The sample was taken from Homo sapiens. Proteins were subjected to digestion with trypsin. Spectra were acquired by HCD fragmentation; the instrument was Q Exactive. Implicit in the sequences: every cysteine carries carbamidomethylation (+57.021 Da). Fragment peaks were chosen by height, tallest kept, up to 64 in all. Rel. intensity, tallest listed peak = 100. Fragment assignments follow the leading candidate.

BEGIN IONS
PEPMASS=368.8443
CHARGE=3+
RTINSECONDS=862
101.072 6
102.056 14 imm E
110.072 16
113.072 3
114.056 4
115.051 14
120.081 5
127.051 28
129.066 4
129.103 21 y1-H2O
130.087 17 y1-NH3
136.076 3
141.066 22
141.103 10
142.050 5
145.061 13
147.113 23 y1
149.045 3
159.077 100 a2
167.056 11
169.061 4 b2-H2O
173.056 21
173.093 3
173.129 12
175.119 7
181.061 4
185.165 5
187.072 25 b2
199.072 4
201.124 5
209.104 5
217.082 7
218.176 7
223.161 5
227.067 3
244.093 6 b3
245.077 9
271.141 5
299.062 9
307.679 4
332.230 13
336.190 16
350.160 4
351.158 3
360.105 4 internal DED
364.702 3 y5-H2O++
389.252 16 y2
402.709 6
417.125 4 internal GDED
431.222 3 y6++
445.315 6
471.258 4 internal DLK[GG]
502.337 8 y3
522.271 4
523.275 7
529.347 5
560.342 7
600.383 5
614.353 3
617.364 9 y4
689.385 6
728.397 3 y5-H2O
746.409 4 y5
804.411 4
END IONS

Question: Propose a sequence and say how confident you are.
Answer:
1) DAGDEDLK[GG]K [high]

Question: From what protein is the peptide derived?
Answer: DnaJ homolog subfamily B member 14 (DNAJB14, Q8TBM8), residues 118 to 126.